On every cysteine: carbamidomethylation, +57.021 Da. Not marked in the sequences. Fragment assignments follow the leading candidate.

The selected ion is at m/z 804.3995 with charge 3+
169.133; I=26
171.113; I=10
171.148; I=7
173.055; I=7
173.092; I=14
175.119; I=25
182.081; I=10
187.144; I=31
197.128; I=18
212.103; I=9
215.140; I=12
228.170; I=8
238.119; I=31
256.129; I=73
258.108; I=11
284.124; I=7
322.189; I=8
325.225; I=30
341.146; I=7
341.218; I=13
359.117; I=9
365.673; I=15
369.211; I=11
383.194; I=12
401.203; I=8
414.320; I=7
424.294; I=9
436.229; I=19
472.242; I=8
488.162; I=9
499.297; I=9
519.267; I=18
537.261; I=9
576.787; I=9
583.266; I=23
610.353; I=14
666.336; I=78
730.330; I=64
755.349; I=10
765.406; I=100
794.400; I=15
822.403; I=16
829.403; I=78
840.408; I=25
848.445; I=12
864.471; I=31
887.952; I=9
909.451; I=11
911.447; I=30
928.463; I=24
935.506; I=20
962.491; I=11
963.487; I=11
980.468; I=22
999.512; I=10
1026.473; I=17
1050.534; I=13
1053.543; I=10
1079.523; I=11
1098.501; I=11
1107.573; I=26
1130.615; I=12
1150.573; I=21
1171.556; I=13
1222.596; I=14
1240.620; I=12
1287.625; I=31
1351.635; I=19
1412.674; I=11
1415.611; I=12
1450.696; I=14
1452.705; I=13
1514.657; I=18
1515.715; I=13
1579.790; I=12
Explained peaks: 175.119 [y1 +R], 322.189 [y2 +F], 436.229 [y3 +N], 583.266 [y4 +M[Oxidation]], 730.330 [y5 +F], 365.673 [y5²⁺], 829.403 [y6 +V], 928.463 [y7 +V], 999.512 [y8 +A], 1171.556 [y10 +GD], 1415.611 [y12 +ED], 173.092 [b2 +AT], 1240.620 [b12], 1412.674 [b14 +GD], 519.267 [y4-CH4SO], 666.336 [y5-CH4SO], 765.406 [y6-CH4SO], 864.471 [y7-CH4SO], 911.447 [y7-NH3], 935.506 [y8-CH4SO], 1050.534 [y9-CH4SO], 1351.635 [y12-CH4SO], 1450.696 [y13-CH4SO], 256.129 [b3-H2O], 369.211 [b4-H2O], 284.124 [int(GEP)], 325.225 [int(PVK)], 359.117 [int(DGDA)], 383.194 [int(GEPV)], 401.203 [int(TIGE)], 424.294 [int(PVKV)], 472.242 [int(KVED)]
Candidate: ATTIGEPVKVEDGDAVVFM[Oxidation]NFR
Assignment confidence: 0.99
Theoretical neutral mass: 2410.1839 Da
Precursor error: -3.0 ppm
Bonds covered: 11 of 21
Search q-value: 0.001

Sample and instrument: Protease used: trypsin. Acquired on Q Exactive with HCD.